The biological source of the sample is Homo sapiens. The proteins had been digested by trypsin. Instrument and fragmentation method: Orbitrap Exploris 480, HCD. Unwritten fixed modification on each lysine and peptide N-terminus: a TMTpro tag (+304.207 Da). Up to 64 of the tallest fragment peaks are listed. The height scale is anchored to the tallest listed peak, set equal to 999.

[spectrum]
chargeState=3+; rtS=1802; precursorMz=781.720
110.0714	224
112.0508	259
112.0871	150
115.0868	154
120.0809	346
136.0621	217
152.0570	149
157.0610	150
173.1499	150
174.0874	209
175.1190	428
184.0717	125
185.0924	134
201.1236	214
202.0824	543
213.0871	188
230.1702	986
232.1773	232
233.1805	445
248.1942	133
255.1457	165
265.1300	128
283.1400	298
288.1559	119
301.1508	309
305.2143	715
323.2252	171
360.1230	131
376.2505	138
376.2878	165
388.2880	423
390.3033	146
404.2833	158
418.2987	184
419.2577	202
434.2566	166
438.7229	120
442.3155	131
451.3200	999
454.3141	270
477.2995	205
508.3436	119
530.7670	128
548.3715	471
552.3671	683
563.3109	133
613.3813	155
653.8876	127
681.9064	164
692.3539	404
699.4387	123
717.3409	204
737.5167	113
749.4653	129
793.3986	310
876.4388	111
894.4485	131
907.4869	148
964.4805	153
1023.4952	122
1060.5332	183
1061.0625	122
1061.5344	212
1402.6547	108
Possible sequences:
  NSGETTETSDGM(+15.99)NFTK | 0.90
Calculated monoisotopic mass: 2342.1193 Da
Matched intensity: 28%
Bond coverage: 9 of 15
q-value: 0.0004
From protein: Protein prune homolog 2 (PRUNE2, Q8WUY3)
Observed mass: 2342.138 Da
Order taken from the database: S2-G3, T8-N13
Fragment matches:
mz,ion
451.3200,y1+
305.2143,intact tag
552.3671,y2+
692.3539,b4+
120.0809,immonium F
793.3986,b5+
419.2577,b1+
563.3109,b3+
894.4485,b6+
699.4387,y3+
1023.4952,b7+
876.4388,b6-H2O+